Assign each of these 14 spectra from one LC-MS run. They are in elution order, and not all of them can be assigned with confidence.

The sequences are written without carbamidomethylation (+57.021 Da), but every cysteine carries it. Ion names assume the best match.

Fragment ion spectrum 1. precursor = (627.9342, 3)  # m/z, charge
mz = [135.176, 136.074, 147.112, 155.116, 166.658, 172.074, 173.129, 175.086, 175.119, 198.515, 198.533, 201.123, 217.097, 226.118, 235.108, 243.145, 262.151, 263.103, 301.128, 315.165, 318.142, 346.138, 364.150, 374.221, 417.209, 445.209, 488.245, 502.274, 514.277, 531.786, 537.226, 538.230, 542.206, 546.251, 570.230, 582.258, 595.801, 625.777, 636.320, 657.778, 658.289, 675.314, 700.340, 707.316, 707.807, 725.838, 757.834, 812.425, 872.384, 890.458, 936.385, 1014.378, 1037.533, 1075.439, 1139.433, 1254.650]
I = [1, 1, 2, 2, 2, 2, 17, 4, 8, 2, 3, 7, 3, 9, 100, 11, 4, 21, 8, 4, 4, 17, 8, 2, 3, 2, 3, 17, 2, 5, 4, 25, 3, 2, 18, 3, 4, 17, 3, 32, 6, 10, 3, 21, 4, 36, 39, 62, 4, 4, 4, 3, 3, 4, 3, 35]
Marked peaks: no ion series assigned
Peptide call: no peptide assigned

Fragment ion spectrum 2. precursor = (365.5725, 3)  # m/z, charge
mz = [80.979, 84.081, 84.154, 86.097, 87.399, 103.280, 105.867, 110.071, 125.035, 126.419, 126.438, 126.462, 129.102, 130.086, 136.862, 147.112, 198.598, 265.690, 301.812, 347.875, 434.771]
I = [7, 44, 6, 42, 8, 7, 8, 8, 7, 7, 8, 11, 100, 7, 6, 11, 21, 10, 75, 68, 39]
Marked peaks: no ion series assigned
Peptide call: no peptide assigned

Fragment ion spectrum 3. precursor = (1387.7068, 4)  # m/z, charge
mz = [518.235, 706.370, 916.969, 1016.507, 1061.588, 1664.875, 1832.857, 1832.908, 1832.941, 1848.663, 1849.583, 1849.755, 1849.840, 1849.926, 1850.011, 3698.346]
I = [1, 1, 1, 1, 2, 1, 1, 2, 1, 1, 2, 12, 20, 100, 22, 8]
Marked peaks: no ion series assigned
Peptide call: no reliable match

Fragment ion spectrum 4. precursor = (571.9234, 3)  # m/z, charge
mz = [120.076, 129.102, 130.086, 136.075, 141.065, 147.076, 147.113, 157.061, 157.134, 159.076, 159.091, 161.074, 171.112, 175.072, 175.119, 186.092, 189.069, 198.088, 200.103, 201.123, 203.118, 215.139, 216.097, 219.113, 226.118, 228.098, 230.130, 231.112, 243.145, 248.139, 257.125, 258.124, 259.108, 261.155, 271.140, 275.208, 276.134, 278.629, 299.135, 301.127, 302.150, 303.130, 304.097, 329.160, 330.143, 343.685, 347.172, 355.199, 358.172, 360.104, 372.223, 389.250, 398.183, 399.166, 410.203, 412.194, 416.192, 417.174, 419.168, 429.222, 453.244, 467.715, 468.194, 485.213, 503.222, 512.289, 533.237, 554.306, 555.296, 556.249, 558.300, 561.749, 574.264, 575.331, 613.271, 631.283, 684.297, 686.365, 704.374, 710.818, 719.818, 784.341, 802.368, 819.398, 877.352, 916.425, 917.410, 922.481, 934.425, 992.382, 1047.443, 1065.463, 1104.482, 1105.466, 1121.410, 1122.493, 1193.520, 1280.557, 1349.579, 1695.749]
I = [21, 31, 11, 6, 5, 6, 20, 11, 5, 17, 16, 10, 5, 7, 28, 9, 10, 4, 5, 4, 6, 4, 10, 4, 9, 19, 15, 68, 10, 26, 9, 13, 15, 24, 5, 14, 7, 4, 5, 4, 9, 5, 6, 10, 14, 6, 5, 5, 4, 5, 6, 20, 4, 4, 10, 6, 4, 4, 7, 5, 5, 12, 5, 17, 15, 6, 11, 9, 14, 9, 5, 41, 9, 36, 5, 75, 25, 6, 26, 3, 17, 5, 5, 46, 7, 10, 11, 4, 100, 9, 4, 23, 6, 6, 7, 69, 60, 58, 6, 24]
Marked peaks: no ion series assigned
Peptide call: unassigned

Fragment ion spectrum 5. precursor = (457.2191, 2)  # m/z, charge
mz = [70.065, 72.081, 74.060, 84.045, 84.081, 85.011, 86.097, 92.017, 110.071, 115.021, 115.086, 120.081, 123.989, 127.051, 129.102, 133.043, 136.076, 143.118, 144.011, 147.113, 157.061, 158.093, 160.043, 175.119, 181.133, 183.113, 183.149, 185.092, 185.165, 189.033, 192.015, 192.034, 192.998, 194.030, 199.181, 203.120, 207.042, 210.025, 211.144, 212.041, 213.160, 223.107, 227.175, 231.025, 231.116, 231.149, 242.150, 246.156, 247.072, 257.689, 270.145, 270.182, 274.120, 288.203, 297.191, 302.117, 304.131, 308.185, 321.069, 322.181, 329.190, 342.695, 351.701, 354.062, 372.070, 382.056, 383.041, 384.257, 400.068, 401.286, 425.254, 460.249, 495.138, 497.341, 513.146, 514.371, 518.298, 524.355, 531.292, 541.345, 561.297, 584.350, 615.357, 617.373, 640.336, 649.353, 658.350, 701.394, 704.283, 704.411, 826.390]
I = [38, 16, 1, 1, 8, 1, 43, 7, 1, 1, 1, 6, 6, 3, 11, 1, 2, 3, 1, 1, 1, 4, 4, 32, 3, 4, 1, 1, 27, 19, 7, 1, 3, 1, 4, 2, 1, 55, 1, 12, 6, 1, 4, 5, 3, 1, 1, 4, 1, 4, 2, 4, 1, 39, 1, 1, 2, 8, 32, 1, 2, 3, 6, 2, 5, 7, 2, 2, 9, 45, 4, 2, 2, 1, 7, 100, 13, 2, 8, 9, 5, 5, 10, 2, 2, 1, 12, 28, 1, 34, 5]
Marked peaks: no ion series assigned
Peptide call: no confident match

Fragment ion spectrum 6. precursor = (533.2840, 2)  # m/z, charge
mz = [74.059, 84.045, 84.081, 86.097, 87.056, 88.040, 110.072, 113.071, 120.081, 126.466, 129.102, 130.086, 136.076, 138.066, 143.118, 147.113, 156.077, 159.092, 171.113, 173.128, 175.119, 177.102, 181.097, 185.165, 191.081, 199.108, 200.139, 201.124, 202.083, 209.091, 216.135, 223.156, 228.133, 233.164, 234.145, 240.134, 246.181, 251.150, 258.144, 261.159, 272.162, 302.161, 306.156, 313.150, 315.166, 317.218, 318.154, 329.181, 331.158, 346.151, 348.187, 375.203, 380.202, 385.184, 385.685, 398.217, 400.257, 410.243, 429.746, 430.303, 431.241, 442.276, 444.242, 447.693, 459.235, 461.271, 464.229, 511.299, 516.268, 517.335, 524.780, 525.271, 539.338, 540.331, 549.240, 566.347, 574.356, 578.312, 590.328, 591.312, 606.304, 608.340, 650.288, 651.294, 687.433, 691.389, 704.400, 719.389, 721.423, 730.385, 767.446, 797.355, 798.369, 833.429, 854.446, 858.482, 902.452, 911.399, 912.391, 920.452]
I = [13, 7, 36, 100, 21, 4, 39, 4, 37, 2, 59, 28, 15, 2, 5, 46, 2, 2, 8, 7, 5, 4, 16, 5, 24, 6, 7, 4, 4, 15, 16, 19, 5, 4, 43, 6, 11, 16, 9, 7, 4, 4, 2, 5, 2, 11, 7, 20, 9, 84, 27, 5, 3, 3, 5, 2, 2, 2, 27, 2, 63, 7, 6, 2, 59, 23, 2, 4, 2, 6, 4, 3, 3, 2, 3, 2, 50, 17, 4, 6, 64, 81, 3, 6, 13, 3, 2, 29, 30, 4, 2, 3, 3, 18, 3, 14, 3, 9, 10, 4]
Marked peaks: no ion series assigned
Peptide call: none found
A peptide near this m/z would explain some peaks: TPAHGEGFNIGSIAVK, 3+, precursor 533.28. Ions: y1 147.113, b2 199.108, y2 246.181, y3 317.218, y4 430.303, b5 464.229, y5 517.335, y6 574.356, b7 650.288, b8 797.355, b9 911.399

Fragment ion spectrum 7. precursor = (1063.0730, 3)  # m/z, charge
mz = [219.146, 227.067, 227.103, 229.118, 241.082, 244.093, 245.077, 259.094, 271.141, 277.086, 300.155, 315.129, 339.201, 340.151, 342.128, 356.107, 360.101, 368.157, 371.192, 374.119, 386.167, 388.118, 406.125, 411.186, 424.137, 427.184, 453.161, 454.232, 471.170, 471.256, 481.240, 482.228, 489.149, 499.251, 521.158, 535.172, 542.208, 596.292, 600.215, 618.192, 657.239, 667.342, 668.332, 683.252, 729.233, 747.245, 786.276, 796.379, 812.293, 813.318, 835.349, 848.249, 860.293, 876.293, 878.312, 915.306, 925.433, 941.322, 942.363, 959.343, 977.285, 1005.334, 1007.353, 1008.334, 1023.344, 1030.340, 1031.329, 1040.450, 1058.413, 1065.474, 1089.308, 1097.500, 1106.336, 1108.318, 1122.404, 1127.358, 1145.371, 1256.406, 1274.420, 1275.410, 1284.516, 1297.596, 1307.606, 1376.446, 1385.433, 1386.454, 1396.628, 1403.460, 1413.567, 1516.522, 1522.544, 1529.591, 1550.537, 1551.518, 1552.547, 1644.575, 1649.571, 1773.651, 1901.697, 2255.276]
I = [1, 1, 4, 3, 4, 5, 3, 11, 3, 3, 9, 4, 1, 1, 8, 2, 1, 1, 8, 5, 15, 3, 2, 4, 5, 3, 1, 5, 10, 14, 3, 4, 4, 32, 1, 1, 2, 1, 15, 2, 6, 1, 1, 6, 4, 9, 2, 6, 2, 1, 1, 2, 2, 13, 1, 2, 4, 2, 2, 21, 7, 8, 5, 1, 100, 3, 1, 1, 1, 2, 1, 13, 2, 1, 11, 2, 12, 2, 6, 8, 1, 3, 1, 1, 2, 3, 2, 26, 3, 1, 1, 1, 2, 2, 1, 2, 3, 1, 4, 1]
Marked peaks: no ion series assigned
Peptide call: unidentified

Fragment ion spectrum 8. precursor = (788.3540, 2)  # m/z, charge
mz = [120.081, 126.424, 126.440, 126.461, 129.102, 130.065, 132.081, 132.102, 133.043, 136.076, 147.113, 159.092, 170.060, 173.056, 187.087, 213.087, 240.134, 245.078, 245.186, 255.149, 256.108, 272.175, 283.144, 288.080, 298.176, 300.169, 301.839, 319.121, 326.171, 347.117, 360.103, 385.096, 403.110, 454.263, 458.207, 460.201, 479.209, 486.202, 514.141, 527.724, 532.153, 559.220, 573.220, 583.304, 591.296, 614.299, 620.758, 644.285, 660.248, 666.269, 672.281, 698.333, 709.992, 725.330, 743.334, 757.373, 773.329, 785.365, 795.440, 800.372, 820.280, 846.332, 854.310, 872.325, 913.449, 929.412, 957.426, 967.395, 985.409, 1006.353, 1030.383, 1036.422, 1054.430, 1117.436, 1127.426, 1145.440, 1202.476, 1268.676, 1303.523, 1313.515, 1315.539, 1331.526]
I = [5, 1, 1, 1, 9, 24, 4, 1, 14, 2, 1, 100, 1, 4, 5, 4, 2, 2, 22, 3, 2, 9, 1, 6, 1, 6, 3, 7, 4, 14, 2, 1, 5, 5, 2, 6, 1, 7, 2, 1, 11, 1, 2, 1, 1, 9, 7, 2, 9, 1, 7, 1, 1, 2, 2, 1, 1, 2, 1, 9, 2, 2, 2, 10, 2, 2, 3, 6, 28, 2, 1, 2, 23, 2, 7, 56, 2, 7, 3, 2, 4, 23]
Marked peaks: no ion series assigned
Peptide call: unidentified

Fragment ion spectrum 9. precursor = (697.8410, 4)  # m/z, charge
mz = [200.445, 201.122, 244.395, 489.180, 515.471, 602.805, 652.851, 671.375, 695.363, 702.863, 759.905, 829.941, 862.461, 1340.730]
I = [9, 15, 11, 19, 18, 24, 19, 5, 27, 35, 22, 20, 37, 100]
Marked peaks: no ion series assigned
Peptide call: no peptide assigned

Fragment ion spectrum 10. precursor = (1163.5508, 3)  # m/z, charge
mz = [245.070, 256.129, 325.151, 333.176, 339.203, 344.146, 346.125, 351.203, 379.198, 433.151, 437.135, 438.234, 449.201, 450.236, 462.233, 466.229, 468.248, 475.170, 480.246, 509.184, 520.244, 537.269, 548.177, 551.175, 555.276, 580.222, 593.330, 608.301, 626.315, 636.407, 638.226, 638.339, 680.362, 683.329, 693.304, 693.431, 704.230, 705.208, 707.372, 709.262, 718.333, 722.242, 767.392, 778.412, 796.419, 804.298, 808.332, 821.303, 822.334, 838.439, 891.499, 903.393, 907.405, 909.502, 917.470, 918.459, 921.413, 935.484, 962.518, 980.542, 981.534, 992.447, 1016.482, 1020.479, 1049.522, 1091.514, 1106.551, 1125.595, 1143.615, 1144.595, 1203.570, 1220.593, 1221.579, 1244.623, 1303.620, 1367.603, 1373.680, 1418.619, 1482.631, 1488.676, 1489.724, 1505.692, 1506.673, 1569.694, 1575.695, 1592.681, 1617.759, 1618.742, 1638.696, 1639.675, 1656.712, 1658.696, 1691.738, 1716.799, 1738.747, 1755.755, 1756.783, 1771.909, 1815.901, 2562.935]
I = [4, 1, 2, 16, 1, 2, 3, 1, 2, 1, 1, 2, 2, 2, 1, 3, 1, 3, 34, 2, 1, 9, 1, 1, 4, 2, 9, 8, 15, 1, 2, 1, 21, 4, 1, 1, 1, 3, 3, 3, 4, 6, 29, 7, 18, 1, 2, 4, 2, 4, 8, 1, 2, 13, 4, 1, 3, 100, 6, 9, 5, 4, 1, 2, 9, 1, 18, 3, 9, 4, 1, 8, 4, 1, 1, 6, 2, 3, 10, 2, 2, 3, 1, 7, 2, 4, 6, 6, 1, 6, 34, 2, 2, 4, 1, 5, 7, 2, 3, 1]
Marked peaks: no ion series assigned
Peptide call: no peptide assigned

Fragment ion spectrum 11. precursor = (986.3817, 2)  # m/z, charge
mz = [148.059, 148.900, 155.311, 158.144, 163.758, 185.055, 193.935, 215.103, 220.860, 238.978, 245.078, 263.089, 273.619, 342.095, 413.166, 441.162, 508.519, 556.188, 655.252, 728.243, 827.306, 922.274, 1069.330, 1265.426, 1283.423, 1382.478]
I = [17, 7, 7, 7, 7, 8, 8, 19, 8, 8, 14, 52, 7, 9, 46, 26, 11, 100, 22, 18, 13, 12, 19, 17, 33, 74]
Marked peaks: no ion series assigned
Peptide call: none found

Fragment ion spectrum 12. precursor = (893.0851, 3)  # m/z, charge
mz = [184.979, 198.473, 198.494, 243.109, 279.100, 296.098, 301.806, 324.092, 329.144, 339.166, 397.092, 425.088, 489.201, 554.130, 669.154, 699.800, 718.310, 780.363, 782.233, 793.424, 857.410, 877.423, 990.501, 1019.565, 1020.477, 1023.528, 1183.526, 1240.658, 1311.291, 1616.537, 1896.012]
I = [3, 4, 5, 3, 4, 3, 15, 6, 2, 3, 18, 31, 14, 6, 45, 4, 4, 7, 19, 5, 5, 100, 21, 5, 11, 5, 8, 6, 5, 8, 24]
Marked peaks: no ion series assigned
Peptide call: no peptide assigned

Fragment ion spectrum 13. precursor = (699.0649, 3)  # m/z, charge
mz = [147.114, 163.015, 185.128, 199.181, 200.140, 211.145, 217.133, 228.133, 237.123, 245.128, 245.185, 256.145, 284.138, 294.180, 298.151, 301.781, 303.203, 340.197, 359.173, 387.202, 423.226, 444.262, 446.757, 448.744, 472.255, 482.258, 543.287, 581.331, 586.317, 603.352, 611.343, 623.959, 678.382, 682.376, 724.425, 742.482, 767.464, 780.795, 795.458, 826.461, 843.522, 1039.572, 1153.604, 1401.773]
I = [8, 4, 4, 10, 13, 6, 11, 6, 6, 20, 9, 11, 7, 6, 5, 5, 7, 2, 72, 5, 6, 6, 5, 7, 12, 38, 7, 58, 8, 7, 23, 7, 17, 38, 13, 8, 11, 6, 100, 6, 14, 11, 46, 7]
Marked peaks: no ion series assigned
Peptide call: unidentified

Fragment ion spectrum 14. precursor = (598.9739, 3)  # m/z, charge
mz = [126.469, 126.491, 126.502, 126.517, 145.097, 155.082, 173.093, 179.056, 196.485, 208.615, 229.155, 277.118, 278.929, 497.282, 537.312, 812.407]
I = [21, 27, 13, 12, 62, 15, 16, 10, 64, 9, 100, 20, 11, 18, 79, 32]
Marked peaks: no ion series assigned
Peptide call: unidentified

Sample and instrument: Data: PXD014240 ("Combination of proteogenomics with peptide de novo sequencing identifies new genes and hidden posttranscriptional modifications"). Organism: Sordaria macrospora. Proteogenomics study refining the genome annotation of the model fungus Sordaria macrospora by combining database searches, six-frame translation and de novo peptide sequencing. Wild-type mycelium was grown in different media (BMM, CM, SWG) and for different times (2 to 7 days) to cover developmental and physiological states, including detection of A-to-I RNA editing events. Enzymatic digestion was performed using trypsin.